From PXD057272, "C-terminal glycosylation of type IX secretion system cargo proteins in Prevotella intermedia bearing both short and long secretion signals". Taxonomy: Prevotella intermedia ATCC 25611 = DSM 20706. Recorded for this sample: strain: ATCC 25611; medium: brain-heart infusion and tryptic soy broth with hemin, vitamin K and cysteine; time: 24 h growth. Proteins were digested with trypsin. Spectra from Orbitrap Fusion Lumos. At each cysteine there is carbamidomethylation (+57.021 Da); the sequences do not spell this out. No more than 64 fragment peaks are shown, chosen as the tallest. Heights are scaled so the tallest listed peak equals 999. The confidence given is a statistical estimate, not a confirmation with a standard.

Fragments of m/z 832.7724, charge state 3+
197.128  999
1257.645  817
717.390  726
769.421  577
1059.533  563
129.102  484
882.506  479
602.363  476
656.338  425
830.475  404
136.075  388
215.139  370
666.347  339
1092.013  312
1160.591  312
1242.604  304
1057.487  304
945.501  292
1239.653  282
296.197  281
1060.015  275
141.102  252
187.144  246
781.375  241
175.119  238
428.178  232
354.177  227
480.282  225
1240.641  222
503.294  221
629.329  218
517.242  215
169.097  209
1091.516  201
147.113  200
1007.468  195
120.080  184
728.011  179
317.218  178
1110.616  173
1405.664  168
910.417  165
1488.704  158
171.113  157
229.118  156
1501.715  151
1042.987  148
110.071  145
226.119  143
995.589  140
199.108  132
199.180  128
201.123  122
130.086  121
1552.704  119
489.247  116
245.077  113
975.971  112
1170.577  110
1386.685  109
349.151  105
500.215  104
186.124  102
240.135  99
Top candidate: KQEGNVLLLDEPTNDIDVNTLR
How sure: confident
Mods: none; Chemical formula: C106H178N30O39; Monoisotopic mass: 2495.2867 Da; Intensity explained: 54%; Cleavages seen: 13 of 21; Protein: Energy-dependent translational throttle protein EttA (ettA, A0A246EX97); Protein positions: 471-492; Order not shown by the fragments: K1-V6, T13-N14, N19-L21
Peak annotations: 120.080 (b2-H2O++); 171.113 (int PT-CO); 175.119 (y1); 186.124 (y3-H2O++); 187.144 (int TL-CO); 197.128 (int TL-H2O); 199.108 (int PT); 201.123 (int LD-CO); 215.139 (int TL); 229.118 (int LD); 240.135 (b2-NH3); 245.077 (int DE); 428.178 (int PTND); 503.294 (y4); 602.363 (y5); 629.329 (y11++); 656.338 (b6); 717.390 (y6); 769.421 (b7); 830.475 (y7); 882.506 (b8); 945.501 (y8); 995.589 (b9); 1110.616 (b10); 1160.591 (y10); 1239.653 (b11); 1257.645 (y11); 1386.685 (y12); 1501.715 (y13)